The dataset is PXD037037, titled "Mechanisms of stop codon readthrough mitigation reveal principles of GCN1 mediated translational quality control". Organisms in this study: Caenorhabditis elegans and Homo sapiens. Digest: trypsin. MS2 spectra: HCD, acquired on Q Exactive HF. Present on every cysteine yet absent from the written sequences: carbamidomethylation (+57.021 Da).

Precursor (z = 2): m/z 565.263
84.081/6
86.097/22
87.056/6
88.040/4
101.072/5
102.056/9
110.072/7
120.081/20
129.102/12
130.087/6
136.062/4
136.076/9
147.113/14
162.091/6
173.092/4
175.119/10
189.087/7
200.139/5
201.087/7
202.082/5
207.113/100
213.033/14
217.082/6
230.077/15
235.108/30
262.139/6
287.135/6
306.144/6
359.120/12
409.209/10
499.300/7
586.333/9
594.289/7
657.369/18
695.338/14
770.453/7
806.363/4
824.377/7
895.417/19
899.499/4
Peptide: SFAETGQFDK
Confidence: almost certain, 99%
Mods: none
Molecular formula: C50H72N12O18
Intensity explained: 63%
Cleavages seen: 7 of 9
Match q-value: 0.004
Source protein: Probable clathrin heavy chain 1 (chc-1, P34574)
Annotated peaks: {"a2": 207.113, "b2": 235.108, "immonium F": 120.081, "y8": 895.417, "y1": 147.113, "y6": 695.338, "y1-H2O": 129.102, "y3": 409.209, "immonium E": 102.056, "y5": 594.289, "y7": 824.377, "internal-AE": 201.087, "y1-NH3": 130.087, "immonium K-NH3": 84.081, "b3": 306.144, "internal-TGQ": 287.135, "y2": 262.139, "immonium Q": 101.072, "internal-AE-CO": 173.092, "immonium D": 88.040, "y7-H2O": 806.363}